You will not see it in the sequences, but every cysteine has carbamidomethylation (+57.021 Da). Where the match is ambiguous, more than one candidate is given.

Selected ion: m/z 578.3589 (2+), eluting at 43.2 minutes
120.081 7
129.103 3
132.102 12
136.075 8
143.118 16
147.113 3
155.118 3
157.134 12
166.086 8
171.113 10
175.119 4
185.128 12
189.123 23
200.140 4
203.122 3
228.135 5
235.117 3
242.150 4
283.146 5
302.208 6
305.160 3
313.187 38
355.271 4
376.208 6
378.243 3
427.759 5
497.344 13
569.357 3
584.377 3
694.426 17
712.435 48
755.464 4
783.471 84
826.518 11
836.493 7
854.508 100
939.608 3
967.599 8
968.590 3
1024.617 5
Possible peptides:
  K(me)LVAASQAALGL [0.90]
Precursor error: +0.8 ppm
Intensity explained: 82%
Bonds covered: 8 of 11
Protein match: Albumin (ALB, P02768)
Location: 598-609
Neutral mass: 1154.703 Da
Order not fixed by the main ion series: K1-V3
Annotation:
120.081 7 ?
129.103 3 ?
132.102 12 y1
136.075 8 ?
143.118 16 ?
147.113 3 ?
155.118 3 ?
157.134 12 int. AL-28
166.086 8 ?
171.113 10 y2-18
175.119 4 ?
185.128 12 int. AL
189.123 23 y2
200.140 4 ?
203.122 3 ?
228.135 5 ?
235.117 3 ?
242.150 4 int. VAA
283.146 5 ?
302.208 6 y3
305.160 3 ?
313.187 38 int. AALG
355.271 4 b3
376.208 6 ?
378.243 3 ?
427.759 5 b9^2+
497.344 13 b5
569.357 3 parent-18^2+
584.377 3 b6
694.426 17 b7-18
712.435 48 b7
755.464 4 ?
783.471 84 b8
826.518 11 a9
836.493 7 b9-18
854.508 100 b9
939.608 3 ?
967.599 8 b10
968.590 3 ?
1024.617 5 b11

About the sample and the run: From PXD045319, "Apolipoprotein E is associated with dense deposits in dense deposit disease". The sample analysed here came from Homo sapiens. Sample details: material: laser-microdissected glomeruli (FFPE kidney biopsy). Digested with trypsin.